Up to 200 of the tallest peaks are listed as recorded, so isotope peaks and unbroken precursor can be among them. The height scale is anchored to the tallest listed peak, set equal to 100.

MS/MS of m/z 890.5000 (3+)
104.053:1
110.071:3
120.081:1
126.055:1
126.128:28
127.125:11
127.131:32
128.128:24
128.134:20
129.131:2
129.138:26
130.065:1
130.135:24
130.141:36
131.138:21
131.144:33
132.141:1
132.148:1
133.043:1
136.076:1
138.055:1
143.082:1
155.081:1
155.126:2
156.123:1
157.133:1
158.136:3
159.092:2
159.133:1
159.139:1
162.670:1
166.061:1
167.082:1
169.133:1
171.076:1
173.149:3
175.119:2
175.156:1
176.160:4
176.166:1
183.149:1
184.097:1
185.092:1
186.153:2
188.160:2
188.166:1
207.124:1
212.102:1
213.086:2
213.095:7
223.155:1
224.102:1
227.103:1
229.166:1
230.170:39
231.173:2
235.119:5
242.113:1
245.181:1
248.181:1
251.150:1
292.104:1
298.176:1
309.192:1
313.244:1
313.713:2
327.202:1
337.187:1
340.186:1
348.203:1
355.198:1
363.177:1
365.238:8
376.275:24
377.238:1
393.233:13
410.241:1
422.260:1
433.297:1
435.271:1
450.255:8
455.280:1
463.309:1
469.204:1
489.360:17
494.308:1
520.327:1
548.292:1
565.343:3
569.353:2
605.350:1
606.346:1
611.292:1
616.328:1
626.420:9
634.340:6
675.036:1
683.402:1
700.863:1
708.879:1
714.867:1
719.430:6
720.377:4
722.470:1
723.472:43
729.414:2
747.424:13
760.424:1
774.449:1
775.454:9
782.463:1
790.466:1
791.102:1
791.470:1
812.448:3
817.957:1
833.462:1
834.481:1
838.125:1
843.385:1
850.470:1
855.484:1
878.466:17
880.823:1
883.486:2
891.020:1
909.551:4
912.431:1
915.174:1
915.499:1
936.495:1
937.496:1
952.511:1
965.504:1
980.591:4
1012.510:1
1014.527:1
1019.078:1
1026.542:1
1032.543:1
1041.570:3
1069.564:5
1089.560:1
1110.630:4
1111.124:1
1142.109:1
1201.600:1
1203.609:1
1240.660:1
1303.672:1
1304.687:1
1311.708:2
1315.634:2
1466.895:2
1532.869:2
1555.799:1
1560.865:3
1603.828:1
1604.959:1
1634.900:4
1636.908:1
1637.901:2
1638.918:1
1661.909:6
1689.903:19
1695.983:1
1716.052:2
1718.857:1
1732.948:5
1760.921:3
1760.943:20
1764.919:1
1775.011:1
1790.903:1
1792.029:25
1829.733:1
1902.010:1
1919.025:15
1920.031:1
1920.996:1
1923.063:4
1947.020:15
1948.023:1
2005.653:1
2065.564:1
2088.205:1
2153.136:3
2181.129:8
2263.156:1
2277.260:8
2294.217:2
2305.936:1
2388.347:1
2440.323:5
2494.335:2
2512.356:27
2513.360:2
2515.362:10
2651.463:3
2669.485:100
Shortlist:
1. [TMT6plex]-YGPSLMPGGNK[TMT6plex]EAWPHIK[TMT6plex] - 0.99
Calculated monoisotopic mass: 2668.4768 Da
Share of listed intensity explained: 81%
Cleavages seen: 15 of 17
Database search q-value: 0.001
Protein: 6-phosphogluconate dehydrogenase, decarboxylating (PGD, P52209)
Labelled peaks:
- y1, 376.275
- y2, 489.360
- y2²⁺, 245.181
- y3, 626.420
- y3²⁺, 313.713
- y4, 723.472
- y5, 909.551
- y5²⁺, 455.280
- y6, 980.591
- y8, 1466.895
- y12, 1792.029
- y13, 1923.063
- y16²⁺, 1110.630
- y17, 2277.260
- b1, 393.233
- b2, 450.255
- b4, 634.340
- b5, 747.424
- b6, 878.466
- b8, 1032.543
- b9, 1089.560
- b10, 1203.609
- b11, 1560.865
- b12, 1689.903
- b13, 1760.943
- b14, 1947.020
- b16, 2181.129
- b17, 2294.217
- y9-NH3²⁺, 782.463
- y12-NH3, 1775.011
- b4-H2O, 616.328
- b5-H2O, 729.414
- b8-H2O, 1014.527
- b14-NH3²⁺, 965.504
- a1, 365.238
- a2, 422.260
- a4, 606.346
- a5, 719.430
- a6, 850.470
- a11, 1532.869
- a12, 1661.909
- a13, 1732.948
- a14, 1919.025
- a16, 2153.136
- parent, 2669.485
- int(GP), 155.081
- int(PS-H2O), 167.082
- int(PS), 185.092
- int(PH-CO), 207.124
- int(PGG), 212.102
- int(HI-CO), 223.155
- int(GPS-H2O), 224.102
- int(PH), 235.119
- int(GPS), 242.113
- int(HI), 251.150
- int(PSL), 298.176
- int(PHI), 348.203
- int(GPSL), 355.198
- int(PGGNK[TMT6plex]), 683.402
- int(PGGNK[TMT6plex]E), 812.448
- immonium M, 104.053
- immonium H, 110.071
- immonium Y, 136.076
- immonium W, 159.092
- whole tag, 230.170
- reporter, 126.128
- reporter, 127.125
- reporter, 127.131
- reporter, 128.128
- reporter, 128.134
- reporter, 129.131
- reporter, 129.138
- reporter, 130.135
- reporter, 130.141
- reporter, 131.138
- reporter, 131.144
- reporter iso1, 132.141
- reporter iso1, 132.148
- whole tag iso1, 231.173
- y16²⁺ iso1, 1111.124
- a14 iso1, 1920.031
- b14 iso1, 1948.023

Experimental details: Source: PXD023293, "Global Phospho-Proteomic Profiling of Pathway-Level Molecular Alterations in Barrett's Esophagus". The biological source of the sample is Homo sapiens. Sample conditions: material: esophageal biopsy; multiplexed: Barrett's esophagus, paired adjacent normal and non-Barrett's control biopsies. Digestion: trypsin. MS instrument: Q Exactive HF-X. Fragments with a clear isotope pattern were recalculated as singly charged ions.